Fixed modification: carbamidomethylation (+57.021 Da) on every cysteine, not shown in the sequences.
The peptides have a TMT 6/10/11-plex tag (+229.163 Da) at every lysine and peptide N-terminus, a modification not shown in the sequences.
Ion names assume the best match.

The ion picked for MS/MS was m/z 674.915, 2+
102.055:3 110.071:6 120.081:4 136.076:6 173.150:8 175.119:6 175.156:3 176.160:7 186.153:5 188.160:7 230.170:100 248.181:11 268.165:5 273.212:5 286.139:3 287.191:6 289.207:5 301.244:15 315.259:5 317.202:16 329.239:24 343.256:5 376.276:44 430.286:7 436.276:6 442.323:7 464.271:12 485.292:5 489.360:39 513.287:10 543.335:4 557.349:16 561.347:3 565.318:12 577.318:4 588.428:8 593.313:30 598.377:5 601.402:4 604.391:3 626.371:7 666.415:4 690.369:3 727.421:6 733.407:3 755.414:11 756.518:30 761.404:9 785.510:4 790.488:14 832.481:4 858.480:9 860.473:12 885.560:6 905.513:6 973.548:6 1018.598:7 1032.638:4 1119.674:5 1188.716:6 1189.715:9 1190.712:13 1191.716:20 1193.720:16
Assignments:
- 376.276: y1
- 489.360: y2
- 588.428: y3
- 756.518: y5
- 885.560: y6
- 1032.638: y7
- 317.202: b1
- 464.271: b2
- 593.313: b3
- 690.369: b4
- 761.404: b5
- 860.473: b6
- 973.548: b7
- 289.207: a1
- 436.276: a2
- 565.318: a3
- 733.407: a5
- 832.481: a6
- 268.165: int. PAV
- 102.055: immonium E
- 120.081: immonium F
- 230.170: tag ion
Proposed sequence: SFEPAVLK - 0.99
Mods: only the fixed ones
Molecular formula: C58[13C]8H107N11[15N]2O16
Explained intensity: 52%
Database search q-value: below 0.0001
Protein: Alpha-ketoglutarate-dependent dioxygenase FTO (Fto, Q2A121)
Precursor neutral mass: 1347.815 Da

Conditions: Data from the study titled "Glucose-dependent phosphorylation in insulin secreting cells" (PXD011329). The sample comes from Rattus norvegicus. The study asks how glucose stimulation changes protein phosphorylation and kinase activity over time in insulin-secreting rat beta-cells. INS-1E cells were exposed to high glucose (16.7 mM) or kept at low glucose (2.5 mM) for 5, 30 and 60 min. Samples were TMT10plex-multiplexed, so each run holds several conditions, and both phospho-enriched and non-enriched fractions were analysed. Enzyme used for proteolysis: trypsin. Spectra from LTQ Orbitrap Elite.